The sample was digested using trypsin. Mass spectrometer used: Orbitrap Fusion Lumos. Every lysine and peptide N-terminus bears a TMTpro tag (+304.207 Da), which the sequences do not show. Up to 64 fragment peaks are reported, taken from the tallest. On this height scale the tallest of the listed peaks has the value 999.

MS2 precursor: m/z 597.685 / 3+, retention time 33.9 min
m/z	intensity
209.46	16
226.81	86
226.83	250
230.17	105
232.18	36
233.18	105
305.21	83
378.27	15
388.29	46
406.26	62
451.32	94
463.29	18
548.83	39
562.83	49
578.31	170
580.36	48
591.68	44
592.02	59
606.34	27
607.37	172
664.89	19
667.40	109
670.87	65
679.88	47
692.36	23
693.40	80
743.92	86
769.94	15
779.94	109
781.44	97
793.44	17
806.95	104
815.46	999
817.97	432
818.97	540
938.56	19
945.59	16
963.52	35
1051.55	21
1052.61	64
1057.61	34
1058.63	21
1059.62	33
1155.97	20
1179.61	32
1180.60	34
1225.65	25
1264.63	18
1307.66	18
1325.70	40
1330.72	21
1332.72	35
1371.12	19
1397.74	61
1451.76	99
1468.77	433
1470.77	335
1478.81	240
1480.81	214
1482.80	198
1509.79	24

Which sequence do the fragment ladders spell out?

Taking the precursor at m/z 597.685 with its charge of 3+, we get a neutral mass of 1790.033 Da.

y series | from C-terminus | start H2O + H+ (19.018):
y1 451.32: +432.30 = K(+304.21)
y2 580.36: +129.04 = E
y3 667.40: +87.04 = S
Final y -> MH+: 1123.64 = a stretch that the mass alone does not identify

b-ion ladder, read starting at the N-terminus, from a single proton (1.007):
b1 406.26: +405.25 = T with the terminal +304.21
b2 463.29: +57.03 = G
b3 578.31: +115.02 = D
b4 692.36: +114.05 = N

Joining the ladders at b 692.36 and y 667.40: 432.29 = K(+304.21)

Answer: the peptide is TGDNKSEK, with calculated mass 1790.036 Da.

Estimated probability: 99%
Interpreted peaks: y5^2 607.37 | b3 578.31 | y3 667.40 | y1 451.32 | tag ion 305.21 | y7^2 693.40 | b7^2 670.87 | b1 406.26 | p-NH3^3 592.02 | b5^2 562.83 | y2 580.36 | p-H2O^3 591.68 | b6^2 606.34 | b4 692.36 | y6^2 664.89 | b2 463.29 | a1 378.27